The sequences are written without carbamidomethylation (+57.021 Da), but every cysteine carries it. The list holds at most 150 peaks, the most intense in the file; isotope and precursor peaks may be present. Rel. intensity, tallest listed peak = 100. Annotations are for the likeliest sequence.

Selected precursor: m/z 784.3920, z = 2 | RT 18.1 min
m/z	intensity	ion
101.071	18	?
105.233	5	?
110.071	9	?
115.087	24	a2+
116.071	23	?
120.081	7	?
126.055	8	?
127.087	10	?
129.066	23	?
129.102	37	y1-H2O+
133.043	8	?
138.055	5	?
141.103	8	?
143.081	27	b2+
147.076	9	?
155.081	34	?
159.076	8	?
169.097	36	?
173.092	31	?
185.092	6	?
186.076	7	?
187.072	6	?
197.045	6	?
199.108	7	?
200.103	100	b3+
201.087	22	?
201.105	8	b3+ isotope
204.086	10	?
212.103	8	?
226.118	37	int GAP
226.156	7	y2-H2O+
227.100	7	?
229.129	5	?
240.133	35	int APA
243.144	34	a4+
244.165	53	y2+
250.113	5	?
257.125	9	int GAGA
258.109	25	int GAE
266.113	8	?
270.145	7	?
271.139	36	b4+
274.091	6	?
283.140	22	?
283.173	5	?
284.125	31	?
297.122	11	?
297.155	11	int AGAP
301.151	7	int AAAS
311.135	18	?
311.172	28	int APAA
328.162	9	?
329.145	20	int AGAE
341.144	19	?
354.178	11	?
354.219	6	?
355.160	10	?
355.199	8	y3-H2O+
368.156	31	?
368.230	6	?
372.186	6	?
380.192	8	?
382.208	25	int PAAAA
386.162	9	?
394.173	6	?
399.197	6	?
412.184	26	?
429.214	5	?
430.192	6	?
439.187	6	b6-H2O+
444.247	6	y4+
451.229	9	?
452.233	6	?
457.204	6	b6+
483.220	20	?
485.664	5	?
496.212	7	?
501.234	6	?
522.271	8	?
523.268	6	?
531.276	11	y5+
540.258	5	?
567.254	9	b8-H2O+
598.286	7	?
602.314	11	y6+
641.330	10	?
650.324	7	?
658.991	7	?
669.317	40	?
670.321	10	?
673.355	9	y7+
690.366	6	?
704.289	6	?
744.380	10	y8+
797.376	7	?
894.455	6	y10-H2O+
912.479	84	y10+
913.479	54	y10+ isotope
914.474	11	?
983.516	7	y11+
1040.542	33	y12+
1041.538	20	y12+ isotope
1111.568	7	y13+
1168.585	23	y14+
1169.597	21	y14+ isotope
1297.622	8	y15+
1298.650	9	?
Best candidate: AAGAEGAGAPAAAASAEPK (prob. 99%)
Modified residues: none | Explained intensity: 52% | Bonds covered: 14 of 18 | Organism: Homo sapiens | Measured neutral mass: 1566.769 Da | Residues whose order the peaks leave open: P10-A11, A16-E17, P18-K19

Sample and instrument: The analysed material came from Homo sapiens. Recorded for this sample: strain: EBV-transformed B-lymphoblastoid cell line; material: cells; medium: RPMI with 10% fetal calf serum; extract: HLA-DQ bound peptides, anti-DQ affinity purification and acid elution; method: nano-LC C18, Q Exactive data-dependent acquisition, positive mode. Fragmentation: HCD.